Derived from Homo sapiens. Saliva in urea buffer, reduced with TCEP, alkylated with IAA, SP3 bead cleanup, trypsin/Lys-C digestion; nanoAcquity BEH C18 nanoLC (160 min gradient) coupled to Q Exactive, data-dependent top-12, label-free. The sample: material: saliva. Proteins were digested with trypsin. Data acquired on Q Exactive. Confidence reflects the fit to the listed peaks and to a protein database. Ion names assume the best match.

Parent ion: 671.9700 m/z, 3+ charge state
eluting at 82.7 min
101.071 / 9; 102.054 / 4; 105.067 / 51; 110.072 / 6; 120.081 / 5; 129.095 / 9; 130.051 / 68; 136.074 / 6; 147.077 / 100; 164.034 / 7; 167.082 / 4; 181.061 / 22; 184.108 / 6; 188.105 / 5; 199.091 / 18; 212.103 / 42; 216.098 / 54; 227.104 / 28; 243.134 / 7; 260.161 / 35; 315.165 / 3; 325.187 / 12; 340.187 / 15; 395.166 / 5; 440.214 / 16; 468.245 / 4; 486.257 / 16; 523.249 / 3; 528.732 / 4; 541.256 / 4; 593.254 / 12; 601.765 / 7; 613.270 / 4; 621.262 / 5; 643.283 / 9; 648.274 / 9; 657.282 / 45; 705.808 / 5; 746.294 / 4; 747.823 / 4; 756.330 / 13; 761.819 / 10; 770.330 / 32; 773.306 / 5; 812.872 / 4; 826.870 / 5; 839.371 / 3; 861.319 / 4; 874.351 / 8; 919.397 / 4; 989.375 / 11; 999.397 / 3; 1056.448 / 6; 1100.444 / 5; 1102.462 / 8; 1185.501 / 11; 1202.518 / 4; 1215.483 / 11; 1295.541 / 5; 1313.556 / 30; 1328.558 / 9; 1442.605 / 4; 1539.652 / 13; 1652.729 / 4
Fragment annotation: {"Q immonium": 101.071, "E immonium": 102.054, "H immonium": 110.072, "F immonium": 120.081, "y1-NH3": 130.051, "y1": 147.077, "a2": 188.105, "b2": 216.098, "y2-NH3": 243.134, "y2": 260.161, "PNL internal": 325.187, "PEL internal": 340.187, "HEQ internal": 395.166, "PNLD internal": 440.214, "y4-H2O": 468.245, "y4": 486.257, "b5-NH3": 523.249, "y9-NH3++": 541.256, "y10-NH3++": 621.262, "b13-NH3++": 756.330}
ID: SQPNLDTC[Carbamidomethyl]AFHEQPELQ (prob. 0.85); alternatively another sequence or form (prob. 0.15)
Mods: carbamidomethylation on C8; Molecular formula: C85H128N24O31S; Mass error: -0.8 ppm; Bond coverage: 4 of 16; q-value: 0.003; Order taken from the database: S1-Q2, P3-Q13, P14-E15